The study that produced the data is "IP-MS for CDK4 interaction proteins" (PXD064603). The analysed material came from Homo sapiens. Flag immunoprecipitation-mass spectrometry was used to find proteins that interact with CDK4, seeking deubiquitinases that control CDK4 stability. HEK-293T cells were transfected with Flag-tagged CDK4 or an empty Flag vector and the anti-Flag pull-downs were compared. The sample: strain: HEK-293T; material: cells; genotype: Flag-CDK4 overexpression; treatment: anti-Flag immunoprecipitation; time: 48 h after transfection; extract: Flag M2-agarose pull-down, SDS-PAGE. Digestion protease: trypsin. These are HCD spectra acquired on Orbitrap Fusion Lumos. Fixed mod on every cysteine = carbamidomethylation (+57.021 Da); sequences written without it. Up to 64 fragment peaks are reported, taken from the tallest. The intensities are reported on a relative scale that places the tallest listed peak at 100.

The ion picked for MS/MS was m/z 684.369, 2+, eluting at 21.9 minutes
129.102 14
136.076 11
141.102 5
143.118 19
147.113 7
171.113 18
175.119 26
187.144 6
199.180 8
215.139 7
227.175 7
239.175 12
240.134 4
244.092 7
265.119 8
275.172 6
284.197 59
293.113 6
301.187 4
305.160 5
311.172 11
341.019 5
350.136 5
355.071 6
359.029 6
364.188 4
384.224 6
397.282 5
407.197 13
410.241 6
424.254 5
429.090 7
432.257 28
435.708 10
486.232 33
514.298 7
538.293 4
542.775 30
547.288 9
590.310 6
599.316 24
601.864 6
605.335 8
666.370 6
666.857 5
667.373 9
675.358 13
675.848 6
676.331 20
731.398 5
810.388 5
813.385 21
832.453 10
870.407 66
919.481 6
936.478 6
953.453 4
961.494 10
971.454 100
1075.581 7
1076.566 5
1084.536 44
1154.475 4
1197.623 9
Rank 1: GLLLTGHEDGTVR (99%)
Chemical formula: C58H98N18O20
Monoisotopic mass: 1366.7205 Da
From protein: Lethal(2) giant larvae protein homolog 1 (LLGL1, Q15334)
Position in protein: 446-458
Species: Homo sapiens
Interpreted peaks: 143.12 [a2], 171.11 [b2], 175.12 [y1], 187.14 [int LT-CO], 199.18 [int LL-CO], 215.14 [int LT], 227.18 [int LL], 284.20 [b3], 397.28 [b4], 407.20 [y7(2+)], 432.26 [y4], 435.71 [y8(2+)], 486.23 [y9(2+)], 542.78 [y10(2+)], 547.29 [y5], 590.31 [y11-H2O(2+)], 599.32 [y11(2+)], 675.36 [parent-H2O(2+)], 675.85 [parent-NH3(2+)], 676.33 [y6], 813.39 [y7], 870.41 [y8], 936.48 [b9], 953.45 [y9-H2O], 971.45 [y9], 1084.54 [y10], 1197.62 [y11]